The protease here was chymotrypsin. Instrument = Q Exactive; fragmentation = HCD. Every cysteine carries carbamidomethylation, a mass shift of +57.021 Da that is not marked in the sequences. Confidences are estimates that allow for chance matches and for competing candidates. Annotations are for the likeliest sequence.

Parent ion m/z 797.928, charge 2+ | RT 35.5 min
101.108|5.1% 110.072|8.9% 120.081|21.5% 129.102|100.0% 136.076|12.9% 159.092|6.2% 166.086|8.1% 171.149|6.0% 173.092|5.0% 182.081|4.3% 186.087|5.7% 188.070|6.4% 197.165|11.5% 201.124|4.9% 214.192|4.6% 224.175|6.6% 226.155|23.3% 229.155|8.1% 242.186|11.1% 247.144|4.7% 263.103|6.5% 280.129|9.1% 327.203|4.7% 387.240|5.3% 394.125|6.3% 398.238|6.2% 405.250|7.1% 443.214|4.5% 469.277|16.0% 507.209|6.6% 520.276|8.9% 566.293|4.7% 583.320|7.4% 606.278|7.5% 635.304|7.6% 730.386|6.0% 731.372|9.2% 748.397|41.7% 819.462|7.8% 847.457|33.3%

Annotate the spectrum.
101.108: a1
120.081: imm. F
136.076: imm. Y
166.086: y1
173.092: TA internal
186.087: AN internal
214.192: a2
224.175: b2-H2O
226.155: PK internal
242.186: b2
263.103: y2-NH3
280.129: y2
327.203: PKT internal
387.240: b3-H2O
394.125: YDD internal
398.238: PKTA internal
405.250: b3
443.214: DDLV internal
469.277: PKTAA internal
507.209: LYDD internal
520.276: b4
583.320: PKTAAN internal
635.304: b5
819.462: a7
847.457: b7

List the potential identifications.
KLYDDLVPKTAANF
Confidence: near certain, 99%

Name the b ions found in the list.
b2, b3, b4, b5 and b7.

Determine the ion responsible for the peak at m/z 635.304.
Peak m/z 635.304 -> b5: the first 5 residues (KLYDD), charge 1+.

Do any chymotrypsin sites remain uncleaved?
After L2, Y3 and L6; 3 in total.

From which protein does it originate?
peptidylprolyl isomerase (A0A1I8I3L9), residues 21 to 34 (other genes whose proteins hold it: 5).